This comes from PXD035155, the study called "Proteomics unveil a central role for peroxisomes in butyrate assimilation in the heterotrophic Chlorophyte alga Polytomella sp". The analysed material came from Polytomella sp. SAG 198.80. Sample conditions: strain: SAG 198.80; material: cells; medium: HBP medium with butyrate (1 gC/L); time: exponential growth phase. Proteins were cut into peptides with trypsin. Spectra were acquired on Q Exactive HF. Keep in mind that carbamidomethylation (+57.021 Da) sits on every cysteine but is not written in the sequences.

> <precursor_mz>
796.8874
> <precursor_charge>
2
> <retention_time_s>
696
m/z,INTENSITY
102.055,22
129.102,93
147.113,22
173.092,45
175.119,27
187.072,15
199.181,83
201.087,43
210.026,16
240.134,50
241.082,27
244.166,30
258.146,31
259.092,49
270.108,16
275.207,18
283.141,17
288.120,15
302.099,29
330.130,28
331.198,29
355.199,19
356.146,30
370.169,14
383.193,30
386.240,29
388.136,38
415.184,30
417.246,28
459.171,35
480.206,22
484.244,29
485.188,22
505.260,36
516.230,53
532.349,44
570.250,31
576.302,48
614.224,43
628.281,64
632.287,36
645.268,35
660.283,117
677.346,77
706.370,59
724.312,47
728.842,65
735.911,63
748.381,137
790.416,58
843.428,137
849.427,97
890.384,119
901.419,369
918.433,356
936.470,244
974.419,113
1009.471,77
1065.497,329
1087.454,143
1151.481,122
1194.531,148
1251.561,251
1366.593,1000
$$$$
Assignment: LIDGEESTATASSSPK (high, 99%)
Elemental formula: C65H109N17O29
Error: +1.6 ppm
Explained intensity: 51%
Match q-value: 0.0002
Source protein: Uncharacterized protein (PPAR00522_LOCUS19366, A0A7S0YN52)
Residues: 191-206
Precursor neutral mass: 1591.760 Da
Stretches of unproven order: none
Peak labels: {"imm(E)": 102.055, "y1-18": 129.102, "y1": 147.113, "internal TA": 173.092, "internal GE": 187.072, "a2": 199.181, "internal EE-18": 241.082, "y2": 244.166, "internal EE": 259.092, "internal DGE": 302.099, "y3": 331.198, "internal IDGE": 415.184, "y5": 505.260, "y6": 576.302, "y7": 677.346, "y8": 748.381, "y9": 849.427, "y10": 936.470, "y11": 1065.497, "y12": 1194.531, "y13": 1251.561, "y14": 1366.593}